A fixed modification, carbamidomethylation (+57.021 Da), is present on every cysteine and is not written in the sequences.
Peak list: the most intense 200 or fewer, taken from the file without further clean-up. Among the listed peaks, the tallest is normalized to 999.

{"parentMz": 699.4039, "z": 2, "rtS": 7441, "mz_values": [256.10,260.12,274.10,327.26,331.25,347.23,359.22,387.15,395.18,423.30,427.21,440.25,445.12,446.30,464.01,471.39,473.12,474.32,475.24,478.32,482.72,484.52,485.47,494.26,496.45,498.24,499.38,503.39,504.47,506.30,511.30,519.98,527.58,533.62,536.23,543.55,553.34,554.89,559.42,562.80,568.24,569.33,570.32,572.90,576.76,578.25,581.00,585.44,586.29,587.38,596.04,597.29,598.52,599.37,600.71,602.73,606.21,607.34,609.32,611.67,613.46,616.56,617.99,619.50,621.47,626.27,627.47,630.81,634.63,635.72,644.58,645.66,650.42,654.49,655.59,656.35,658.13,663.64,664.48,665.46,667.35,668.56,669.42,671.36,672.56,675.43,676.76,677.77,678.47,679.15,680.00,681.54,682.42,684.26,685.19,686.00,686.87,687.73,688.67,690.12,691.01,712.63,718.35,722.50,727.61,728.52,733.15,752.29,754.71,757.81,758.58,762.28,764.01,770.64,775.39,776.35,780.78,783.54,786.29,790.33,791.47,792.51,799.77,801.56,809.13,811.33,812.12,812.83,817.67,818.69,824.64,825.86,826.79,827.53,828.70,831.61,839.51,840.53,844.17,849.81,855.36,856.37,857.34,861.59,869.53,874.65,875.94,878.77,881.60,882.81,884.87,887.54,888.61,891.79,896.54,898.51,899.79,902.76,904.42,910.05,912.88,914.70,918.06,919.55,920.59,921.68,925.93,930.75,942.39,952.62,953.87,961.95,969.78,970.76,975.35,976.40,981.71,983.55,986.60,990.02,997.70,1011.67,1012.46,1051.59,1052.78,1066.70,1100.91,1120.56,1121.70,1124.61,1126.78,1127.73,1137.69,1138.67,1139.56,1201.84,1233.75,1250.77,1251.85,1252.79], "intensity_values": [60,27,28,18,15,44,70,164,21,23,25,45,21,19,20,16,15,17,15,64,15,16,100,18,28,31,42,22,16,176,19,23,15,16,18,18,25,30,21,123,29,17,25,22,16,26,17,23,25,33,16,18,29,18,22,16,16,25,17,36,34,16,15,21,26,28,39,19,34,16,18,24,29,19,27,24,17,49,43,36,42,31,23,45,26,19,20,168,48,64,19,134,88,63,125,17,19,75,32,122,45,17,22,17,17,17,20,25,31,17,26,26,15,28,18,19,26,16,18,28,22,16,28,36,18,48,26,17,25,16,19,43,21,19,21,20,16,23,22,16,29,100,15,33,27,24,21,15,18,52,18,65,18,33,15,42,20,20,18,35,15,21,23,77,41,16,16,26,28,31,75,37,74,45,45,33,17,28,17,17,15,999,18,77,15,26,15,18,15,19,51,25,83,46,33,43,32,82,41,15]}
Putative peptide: [Carbamyl]-TEIPINQIVSIK
P(correct): 0.90
Formula: C62H108N16O20 | Intensity explained: 25% | Bond coverage: 7 of 11 | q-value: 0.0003 | Taxon: Bacillus subtilis | Precursor neutral mass: 1396.793 Da | Order taken from the database: T1-E2, P4-I5, N6-Q7, I11-K12
Labelled peaks: 260.12 y(2), 347.23 y(3), 559.42 y(5), 801.56 y(7), 1011.67 y(9), 506.30 y(9)^2, 562.80 y(10)^2, 274.10 b(2), 387.15 b(3), 952.62 b(8), 1051.59 b(9), 256.10 b(2)-H2O, 1233.75 b(11)-H2O, 359.22 a(3), 1052.78 b(9) iso1

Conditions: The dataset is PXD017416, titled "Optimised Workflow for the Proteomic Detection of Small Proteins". The sample material stems from Bacillus subtilis subsp. subtilis str. 168. The sample: strain: 168 trp+; material: cells; extract: Lys-C digest; method: LTQ Orbitrap Elite, CID. Fragmentation was done with CID. Fragments were measured at unit resolution, so match them within 0.5 m/z.